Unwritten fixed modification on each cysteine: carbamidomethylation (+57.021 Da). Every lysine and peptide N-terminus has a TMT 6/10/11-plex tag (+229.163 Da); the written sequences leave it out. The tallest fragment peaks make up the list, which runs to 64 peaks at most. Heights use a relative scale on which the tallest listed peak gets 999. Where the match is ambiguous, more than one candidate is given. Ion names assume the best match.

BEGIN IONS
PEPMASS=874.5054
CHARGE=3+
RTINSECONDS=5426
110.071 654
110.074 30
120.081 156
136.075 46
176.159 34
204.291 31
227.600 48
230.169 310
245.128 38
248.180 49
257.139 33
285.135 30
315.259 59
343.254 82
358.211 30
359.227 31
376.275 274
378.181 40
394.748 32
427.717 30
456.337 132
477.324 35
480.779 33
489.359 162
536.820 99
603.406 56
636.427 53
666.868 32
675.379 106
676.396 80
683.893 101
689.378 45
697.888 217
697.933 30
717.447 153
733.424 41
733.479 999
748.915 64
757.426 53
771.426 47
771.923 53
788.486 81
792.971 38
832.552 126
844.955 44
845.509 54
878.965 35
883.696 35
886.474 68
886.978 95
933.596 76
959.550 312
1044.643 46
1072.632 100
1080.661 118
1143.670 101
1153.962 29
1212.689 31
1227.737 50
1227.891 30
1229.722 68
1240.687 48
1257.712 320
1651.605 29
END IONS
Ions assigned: 733.479 y4, 110.071 H immonium, 1257.712 b10, 959.550 b7, 230.169 whole tag, 376.275 y1, 697.888 b11^2+, 489.359 y2, 120.081 F immonium, 717.447 b4, 456.337 b2, 832.552 y5, 1080.661 y7, 1143.670 b9, 1072.632 b8, 886.978 b14-H2O^2+ 13C, 343.254 b1, 788.486 b5, 933.596 y6, 1229.722 a10, 886.474 b14-H2O^2+, 315.259 a1, 603.406 b3, 845.509 b6, 771.923 b12^2+ 13C, 636.427 y3, 1227.737 y8, 1240.687 b10-NH3, 771.426 b12^2+, 1044.643 a8, 689.378 b11-NH3^2+, 844.955 b13^2+, 245.128 int PF, 257.139 int HF-CO, 358.211 int PFL, 285.135 int HF
Sequence: LLFNAGNIANHFFTVPFLK
P(correct): 0.99
Close rivals: none close
Modified residues: only the fixed ones | Elemental formula: C122[13C]8H195N27[15N]2O28 | Calculated mass: 2620.4935 Da | Precursor error: +0.3 ppm | Backbone bonds with an ion: 18 of 18 | Protein: UDP-N-acetylhexosamine pyrophosphorylase (Uap1, Q91YN5) | Position in protein: 321-339 | Species: Mus musculus | Residues whose order the peaks leave open: none

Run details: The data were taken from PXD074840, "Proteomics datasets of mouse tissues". The sample derives from Mus musculus. Sample conditions: strain: C57BL/6N; sex: male and female mixed in TMT set. The proteins had been digested by trypsin. MS instrument: Orbitrap Exploris 240 | fragmentation: HCD.